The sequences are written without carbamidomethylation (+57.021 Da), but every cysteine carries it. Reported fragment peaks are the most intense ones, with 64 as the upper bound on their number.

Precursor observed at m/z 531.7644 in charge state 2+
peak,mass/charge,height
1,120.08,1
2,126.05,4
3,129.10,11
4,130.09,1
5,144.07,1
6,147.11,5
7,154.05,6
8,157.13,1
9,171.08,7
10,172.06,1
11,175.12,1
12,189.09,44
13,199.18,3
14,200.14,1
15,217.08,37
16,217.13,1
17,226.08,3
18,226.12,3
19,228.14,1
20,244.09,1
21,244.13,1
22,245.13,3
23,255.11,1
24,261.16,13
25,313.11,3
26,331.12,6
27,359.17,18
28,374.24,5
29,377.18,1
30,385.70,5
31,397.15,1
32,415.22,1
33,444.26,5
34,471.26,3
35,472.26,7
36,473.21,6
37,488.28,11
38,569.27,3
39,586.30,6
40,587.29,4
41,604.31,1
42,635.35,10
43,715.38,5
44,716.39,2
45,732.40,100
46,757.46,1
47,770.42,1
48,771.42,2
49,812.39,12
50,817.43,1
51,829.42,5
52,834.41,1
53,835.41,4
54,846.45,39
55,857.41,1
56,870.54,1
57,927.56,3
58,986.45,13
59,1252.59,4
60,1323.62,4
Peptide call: SENPFNINK (almost certain, 99%)
PTMs: none | Calculated monoisotopic mass: 1061.5142 Da | Error: +0.1 ppm | Backbone bonds with an ion: 7 of 8 | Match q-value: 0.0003 | From protein: Proteasome-associated protein ECM29 homolog (LOC113495072, A0A7E5VME0) | Location: 854-862
Fragment annotation: [(120.08, "immonium F"), (129.10, "y(1)-H2O"), (130.09, "y(1)-NH3"), (147.11, "y(1)"), (189.09, "a(2)"), (200.14, "int. NI-CO"), (217.08, "b(2)"), (217.13, "int. PF-CO"), (226.08, "int. EN-H2O"), (228.14, "int. NI"), (244.09, "int. EN"), (244.13, "y(2)-NH3"), (245.13, "int. PF"), (261.16, "y(2)"), (313.11, "b(3)-H2O"), (331.12, "b(3)"), (359.17, "int. NPF"), (374.24, "y(3)"), (415.22, "y(7)-NH3++"), (471.26, "y(4)-NH3"), (472.26, "int. PFNI"), (488.28, "y(4)"), (586.30, "int. PFNIN"), (635.35, "y(5)"), (715.38, "y(6)-NH3"), (732.40, "y(6)"), (829.42, "y(7)-NH3"), (846.45, "y(7)")]

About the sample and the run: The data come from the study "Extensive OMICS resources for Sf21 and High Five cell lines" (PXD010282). Organisms in this study: Spodoptera frugiperda and Trichoplusia ni. Sample conditions: strain: High Five; material: cells; extract: tryptic peptides, high pH reversed-phase prefractionated; method: MaxQuant Andromeda peak list, HCD FTMS. Proteins were digested with trypsin. These are deconvoluted peaks, so an ion of higher charge, the precursor included, can appear at its 1+ m/z.